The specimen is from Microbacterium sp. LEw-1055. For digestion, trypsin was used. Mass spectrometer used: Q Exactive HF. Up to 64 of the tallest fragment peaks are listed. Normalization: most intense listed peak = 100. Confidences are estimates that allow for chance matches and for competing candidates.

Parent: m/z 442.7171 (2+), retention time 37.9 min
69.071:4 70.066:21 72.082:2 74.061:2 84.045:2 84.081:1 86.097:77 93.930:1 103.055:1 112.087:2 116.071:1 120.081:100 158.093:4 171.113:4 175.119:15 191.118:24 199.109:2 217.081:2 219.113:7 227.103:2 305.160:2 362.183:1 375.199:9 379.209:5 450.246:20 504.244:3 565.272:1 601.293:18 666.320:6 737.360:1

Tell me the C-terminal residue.
R, arginine.

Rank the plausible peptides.
1. FATDAGFR	0.99

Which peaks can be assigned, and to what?
74.06 imm. T
112.09 imm. R-NH3
120.08 imm. F
158.09 y1-NH3
175.12 y1
191.12 a2
217.08 int(TD)
219.11 b2
305.16 y2-NH3
362.18 y3-NH3
379.21 y3
450.25 y4
565.27 y5
666.32 y6
737.36 y7

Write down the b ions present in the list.
b2.

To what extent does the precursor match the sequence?
Calculated m/z 442.7167 implies an error of +0.9 ppm.

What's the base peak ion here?
mz=120.081; ion=imm. F; description=the immonium ion of phenylalanine